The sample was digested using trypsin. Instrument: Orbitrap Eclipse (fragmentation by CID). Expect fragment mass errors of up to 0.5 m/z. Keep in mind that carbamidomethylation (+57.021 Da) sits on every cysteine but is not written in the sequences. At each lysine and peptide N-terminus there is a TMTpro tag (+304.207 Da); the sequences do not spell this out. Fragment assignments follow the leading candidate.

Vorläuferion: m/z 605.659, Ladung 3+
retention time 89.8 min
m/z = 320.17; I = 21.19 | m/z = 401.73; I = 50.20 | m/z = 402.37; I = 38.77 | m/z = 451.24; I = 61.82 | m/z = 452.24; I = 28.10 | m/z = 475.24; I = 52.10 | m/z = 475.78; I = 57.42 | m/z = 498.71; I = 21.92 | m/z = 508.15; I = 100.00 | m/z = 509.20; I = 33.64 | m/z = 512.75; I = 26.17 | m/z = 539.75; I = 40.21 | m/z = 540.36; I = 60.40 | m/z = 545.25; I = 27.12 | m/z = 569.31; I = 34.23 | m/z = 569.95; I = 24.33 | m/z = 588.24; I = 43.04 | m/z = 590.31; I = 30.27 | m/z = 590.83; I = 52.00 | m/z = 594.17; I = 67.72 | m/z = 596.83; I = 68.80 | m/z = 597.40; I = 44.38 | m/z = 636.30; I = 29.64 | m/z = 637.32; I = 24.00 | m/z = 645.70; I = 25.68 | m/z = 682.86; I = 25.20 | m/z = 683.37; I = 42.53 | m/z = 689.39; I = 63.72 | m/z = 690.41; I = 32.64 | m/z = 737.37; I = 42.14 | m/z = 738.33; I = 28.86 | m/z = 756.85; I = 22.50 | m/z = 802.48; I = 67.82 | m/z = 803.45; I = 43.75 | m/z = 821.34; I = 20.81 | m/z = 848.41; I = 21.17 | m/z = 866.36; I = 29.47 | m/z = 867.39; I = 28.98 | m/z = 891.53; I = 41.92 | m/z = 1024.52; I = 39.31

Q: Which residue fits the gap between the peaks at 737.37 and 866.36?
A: Gap 128.99: glutamate (E), residue mass 129.04.

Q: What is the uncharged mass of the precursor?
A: 1813.955 Da, where the mass equals 3 times (m/z − 1.00728).

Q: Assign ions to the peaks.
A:
451.24	y3
508.15	y4
636.30	y5
737.37	y6
866.36	y7
689.39	b4
802.48	b5
475.78	b6(2+)
539.75	b7(2+)
590.83	b8(2+)
683.37	b10(2+)
756.85	b11(2+)
821.34	b12(2+)
848.41	y7-H2O
498.71	y8-NH3(2+) or y8-H2O(2+)
509.20	y4+i
690.41	b4+i
803.45	b5+i

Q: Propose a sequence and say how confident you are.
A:
1. AALELFETQGFER - 0.99

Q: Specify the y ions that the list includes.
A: y3, y4, y5, y6 and y7.

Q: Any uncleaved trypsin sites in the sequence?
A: No, none.